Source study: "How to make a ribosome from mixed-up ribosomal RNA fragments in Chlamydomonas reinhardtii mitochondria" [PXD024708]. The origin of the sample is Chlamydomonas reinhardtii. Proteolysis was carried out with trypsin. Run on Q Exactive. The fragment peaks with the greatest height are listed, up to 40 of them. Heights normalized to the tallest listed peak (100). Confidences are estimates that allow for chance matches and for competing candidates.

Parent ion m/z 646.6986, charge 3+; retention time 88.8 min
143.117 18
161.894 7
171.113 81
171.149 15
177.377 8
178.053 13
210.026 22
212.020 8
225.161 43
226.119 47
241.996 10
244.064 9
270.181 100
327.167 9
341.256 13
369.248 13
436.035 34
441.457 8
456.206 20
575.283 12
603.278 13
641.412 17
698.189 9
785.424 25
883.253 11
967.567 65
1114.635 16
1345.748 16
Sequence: VAVVPQTEFPTGAPLKQR
Estimated confidence: 90%
Chemical formula: C88H144N24O25
Precursor mass error: +0.3 ppm
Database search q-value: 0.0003
Protein: Uncharacterized protein (CHLRE_09g415550v5, A8J4Z4)
Protein positions: 451-468
Organism: Chlamydomonas reinhardtii
Measured neutral mass: 1937.074 Da
Ions assigned: 143.117 a2 | 171.113 b2 | 226.119 internal-PQ | 270.181 b3 | 327.167 internal-PQT | 341.256 a4 | 369.248 b4 | 456.206 internal-PQTE | 603.278 internal-PQTEF | 641.412 y5 | 785.424 y14++ | 967.567 y9 | 1114.635 y10